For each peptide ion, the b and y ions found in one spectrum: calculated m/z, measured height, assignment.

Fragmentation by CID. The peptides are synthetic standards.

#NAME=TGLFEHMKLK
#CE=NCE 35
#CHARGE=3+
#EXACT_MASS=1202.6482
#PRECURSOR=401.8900
523.297; 1.000 (y8(2+))
551.807; 0.752 (y9(2+))
466.755; 0.565 (y7(2+))
393.221; 0.547 (y6(2+))
529.279; 0.195 (b9(2+))
159.076; 0.154 (b2)
272.160; 0.121 (b3)
388.292; 0.107 (y3)
260.170; 0.100 (y4(2+))
260.197; 0.100 (y2)
472.737; 0.095 (b8(2+))
147.113; 0.092 (y1)
343.169; 0.085 (b6(2+))
519.332; 0.061 (y4)
656.391; 0.043 (y5)
419.229; 0.042 (b4)
408.689; 0.031 (b7(2+))
548.271; 0.016 (b5)
816.371; 0.008 (b7)
785.434; 0.006 (y6)
685.330; 0.006 (b6)
944.466; 0.003 (b8)

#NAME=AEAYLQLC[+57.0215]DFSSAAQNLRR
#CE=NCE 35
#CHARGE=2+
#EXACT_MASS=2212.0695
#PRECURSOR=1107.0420
1149.612; 1.000 (y10)
575.310; 0.307 (y10(2+))
1064.472; 0.197 (b9)
789.414; 0.106 (b7)
971.484; 0.084 (y16(2+))
889.952; 0.083 (y15(2+))
676.330; 0.066 (b6)
548.271; 0.062 (b5)
769.381; 0.061 (y13(2+))
828.480; 0.048 (y7)
1002.544; 0.043 (y9)
949.445; 0.036 (b8)
1071.523; 0.036 (y18(2+))
833.410; 0.034 (y14(2+))
915.512; 0.033 (y8)
1264.639; 0.033 (y11)
435.187; 0.027 (b4)
757.443; 0.022 (y6)
1424.670; 0.020 (y12)
1211.540; 0.020 (b10)
558.347; 0.019 (y4)
632.823; 0.019 (y11(2+))
712.839; 0.017 (y12(2+))
686.406; 0.016 (y5)
1537.754; 0.012 (y13)
444.304; 0.009 (y3)
1882.864; 0.009 (b17)
1527.678; 0.008 (b14)
1298.572; 0.007 (b11)
1655.737; 0.005 (b15)
1769.780; 0.004 (b16)
331.220; 0.004 (y2)
1456.641; 0.003 (b13)
1385.604; 0.003 (b12)
1665.813; 0.003 (y14)
1778.897; 0.001 (y15)

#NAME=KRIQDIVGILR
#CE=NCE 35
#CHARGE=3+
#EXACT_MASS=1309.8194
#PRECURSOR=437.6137
458.309; 1.000 (y4)
557.377; 0.625 (y5)
377.732; 0.301 (b6(2+))
321.190; 0.277 (b5(2+))
427.266; 0.218 (b7(2+))
670.461; 0.090 (y6)
279.192; 0.089 (y5(2+))
401.287; 0.077 (y3)
641.373; 0.075 (b5)
288.203; 0.061 (y2)
754.457; 0.058 (b6)
526.346; 0.051 (b4)
591.870; 0.047 (y10(2+))
201.147; 0.039 (y3(2+))
512.319; 0.025 (b9(2+))
175.119; 0.024 (y1)
285.203; 0.020 (b2)
568.861; 0.018 (b10(2+))
398.287; 0.018 (b3)
785.488; 0.017 (y7)
263.677; 0.011 (b4(2+))
335.734; 0.010 (y6(2+))
455.777; 0.010 (b8(2+))
457.277; 0.009 (y8(2+))
229.658; 0.008 (y4(2+))
143.105; 0.005 (b2(2+))
853.525; 0.004 (b7)
199.647; 0.002 (b3(2+))
1023.631; 0.001 (b9)
910.547; 0.001 (b8)

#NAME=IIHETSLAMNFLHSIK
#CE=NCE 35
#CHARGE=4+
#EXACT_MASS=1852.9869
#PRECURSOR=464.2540
530.784; 1.000 (y9(2+))
495.265; 0.682 (y8(2+))
580.975; 0.278 (y15(3+))
587.326; 0.254 (y10(2+))
681.357; 0.214 (b6)
681.366; 0.214 (y12(2+))
629.318; 0.202 (b11(2+))
429.745; 0.191 (y7(2+))
354.192; 0.187 (y9(3+))
391.886; 0.184 (y10(3+))
543.280; 0.167 (y14(3+))
630.842; 0.146 (y11(2+))
454.580; 0.104 (y12(3+))
484.288; 0.067 (y4)
397.724; 0.065 (b7(2+))
372.724; 0.057 (y6(2+))
433.243; 0.054 (b8(2+))
794.441; 0.050 (b7)
341.182; 0.049 (b6(2+))
364.234; 0.048 (b3)
594.325; 0.047 (b5)
569.968; 0.038 (b15(3+))
532.273; 0.036 (b14(3+))
227.175; 0.035 (b2)
597.372; 0.033 (y5)
299.190; 0.033 (y5(2+))
347.229; 0.032 (y3)
297.666; 0.027 (b5(2+))
865.478; 0.026 (b8)
744.440; 0.024 (y6)
745.887; 0.023 (y13(2+))
260.197; 0.023 (y2)
858.483; 0.021 (y7)
503.262; 0.016 (b13(3+))
498.763; 0.016 (b9(2+))
147.113; 0.015 (y1)
247.142; 0.015 (b4(2+))
814.417; 0.015 (y14(2+))
242.648; 0.014 (y4(2+))
493.277; 0.013 (b4)
497.594; 0.009 (y13(3+))
754.390; 0.006 (b13(2+))
870.959; 0.004 (y15(2+))
996.518; 0.003 (b9)
174.118; 0.003 (y3(2+))
1110.561; 0.001 (b10)
854.448; 0.001 (b15(2+))
162.101; 0.001 (y4(3+))
1060.561; 0.001 (y9)
989.524; 0.001 (y8)

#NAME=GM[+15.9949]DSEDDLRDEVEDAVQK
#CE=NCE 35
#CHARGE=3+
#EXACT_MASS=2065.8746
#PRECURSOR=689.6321
931.916; 1.000 (y16(2+))
874.403; 0.263 (y15(2+))
651.193; 0.258 (b6)
651.338; 0.258 (y11(2+))
766.220; 0.196 (b7)
766.365; 0.196 (y13(2+))
830.887; 0.174 (y14(2+))
594.796; 0.085 (y10(2+))
640.241; 0.074 (b11(2+))
788.415; 0.072 (y7)
708.852; 0.070 (y12(2+))
560.304; 0.055 (y5)
445.277; 0.051 (y4)
896.863; 0.036 (b16(2+))
960.892; 0.034 (b17(2+))
518.206; 0.033 (b9(2+))
1032.484; 0.026 (y9)
811.810; 0.025 (b14(2+))
847.328; 0.024 (b15(2+))
575.719; 0.021 (b10(2+))
320.091; 0.021 (b3)
407.123; 0.019 (b4)
879.304; 0.016 (b8)
536.166; 0.016 (b5)
754.296; 0.015 (b13(2+))
205.064; 0.014 (b2)
275.171; 0.012 (y2)
917.457; 0.011 (y8)
374.240; 0.010 (y3)
394.711; 0.010 (y7(2+))
1035.405; 0.009 (b9)
1279.474; 0.007 (b11)
516.746; 0.005 (y9(2+))
1150.432; 0.003 (b10)
459.232; 0.003 (y8(2+))
345.177; 0.003 (y6(2+))
1378.543; 0.002 (b12)
1188.585; 0.001 (y10)
223.142; 0.001 (y4(2+))
1005.434; 0.001 (y17(2+))
689.346; 0.001 (y6)
689.775; 0.001 (b12(2+))
1301.670; 0.001 (y11)
1792.718; 0.001 (b16)